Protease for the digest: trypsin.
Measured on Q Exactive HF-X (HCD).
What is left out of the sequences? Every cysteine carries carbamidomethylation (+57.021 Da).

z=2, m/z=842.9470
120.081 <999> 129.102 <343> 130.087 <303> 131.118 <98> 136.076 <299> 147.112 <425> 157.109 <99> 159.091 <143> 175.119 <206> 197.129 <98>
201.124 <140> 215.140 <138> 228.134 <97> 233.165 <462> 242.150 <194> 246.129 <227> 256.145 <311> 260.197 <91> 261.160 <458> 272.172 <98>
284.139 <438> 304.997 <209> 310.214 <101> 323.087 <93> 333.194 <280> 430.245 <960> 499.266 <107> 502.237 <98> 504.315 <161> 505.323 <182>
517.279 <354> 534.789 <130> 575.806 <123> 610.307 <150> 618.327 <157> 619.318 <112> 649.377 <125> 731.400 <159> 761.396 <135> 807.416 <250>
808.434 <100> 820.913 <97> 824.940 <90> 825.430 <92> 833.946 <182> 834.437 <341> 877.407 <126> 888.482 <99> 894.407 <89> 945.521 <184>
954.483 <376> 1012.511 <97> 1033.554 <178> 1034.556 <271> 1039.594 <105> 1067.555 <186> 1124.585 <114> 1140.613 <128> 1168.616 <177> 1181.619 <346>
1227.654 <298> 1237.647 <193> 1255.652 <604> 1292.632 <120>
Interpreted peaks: 147.112 (y(1)), 333.194 (y(2)), 430.245 (y(3)), 517.279 (y(4)), 618.327 (y(5)), 731.400 (y(6)), 807.416 (b(7)), 954.483 (b(8)), 1067.555 (b(9)), 1168.616 (b(10)), 1255.652 (b(11)), 129.102 (y(1)-H2O), 130.087 (y(1)-NH3), 499.266 (y(4)-H2O), 575.806 (b(10)-H2O^2), 1237.647 (b(11)-H2O), 619.318 (b(11)-H2O^2), 1227.654 (a(11)), 833.946 (p-H2O^2), 834.437 (p-NH3^2), 197.129 (internal LT-H2O), 215.140 (internal LT), 233.165 (internal FL-CO), 256.145 (internal PW-CO), 261.160 (internal FL), 284.139 (internal PW), 120.081 (F immonium), 159.091 (W immonium)
Proposed peptides:
1. RPATSFFFLTSPWK	very high
PTMs: none
Molecular formula: C83H117N19O19
Calculated monoisotopic mass: 1683.8773 Da
Cleavages seen: 7 of 13
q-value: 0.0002
Neutral mass: 1683.879 Da